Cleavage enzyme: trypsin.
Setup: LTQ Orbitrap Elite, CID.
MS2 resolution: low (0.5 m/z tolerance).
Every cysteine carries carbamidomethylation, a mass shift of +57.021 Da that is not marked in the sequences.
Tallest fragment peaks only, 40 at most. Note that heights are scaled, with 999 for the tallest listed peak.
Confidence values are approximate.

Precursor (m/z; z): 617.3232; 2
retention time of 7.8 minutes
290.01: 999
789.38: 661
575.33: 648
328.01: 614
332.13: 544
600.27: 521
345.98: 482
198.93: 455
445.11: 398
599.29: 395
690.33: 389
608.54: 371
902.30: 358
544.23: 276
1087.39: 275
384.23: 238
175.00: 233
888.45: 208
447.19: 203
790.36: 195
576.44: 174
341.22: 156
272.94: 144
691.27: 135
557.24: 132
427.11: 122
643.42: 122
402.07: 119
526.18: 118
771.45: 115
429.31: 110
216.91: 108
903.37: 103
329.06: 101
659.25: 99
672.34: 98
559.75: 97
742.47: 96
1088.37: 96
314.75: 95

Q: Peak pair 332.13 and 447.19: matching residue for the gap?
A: The two peaks differ by 115.06; this matches aspartate (D), residue mass 115.03.

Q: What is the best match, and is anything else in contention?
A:
1) DTEVVDKDGKK (almost certain, 99%)

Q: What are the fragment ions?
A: 332.13: y_3; 447.19: y_4; 575.33: y_5; 690.33: y_6; 789.38: y_7; 888.45: y_8; 559.75: y_10(2+); 216.91: b_2; 345.98: b_3; 445.11: b_4; 544.23: b_5; 659.25: b_6; 902.30: b_8; 1087.39: b_10; 557.24: y_5-H2O; 672.34: y_6-H2O; 771.45: y_7-H2O; 198.93: b_2-H2O; 328.01: b_3-H2O; 427.11: b_4-H2O; 526.18: b_5-H2O; 608.54: prec-H2O(2+); 576.44: y_5 iso1; 691.27: y_6 iso1; 790.36: y_7 iso1; 903.37: b_8 iso1; 1088.37: b_10 iso1

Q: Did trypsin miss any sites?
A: Cleavage was missed after K7 and K10, for a total of 2.

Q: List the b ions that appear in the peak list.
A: b2, b3, b4, b5, b6, b8 and b10.

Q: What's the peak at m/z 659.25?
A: m/z 659.25 is due to b_6, that is, the first 6 residues (DTEVVD), charge 1+.

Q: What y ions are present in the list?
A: y3, y4, y5, y6, y7, y8 and y10.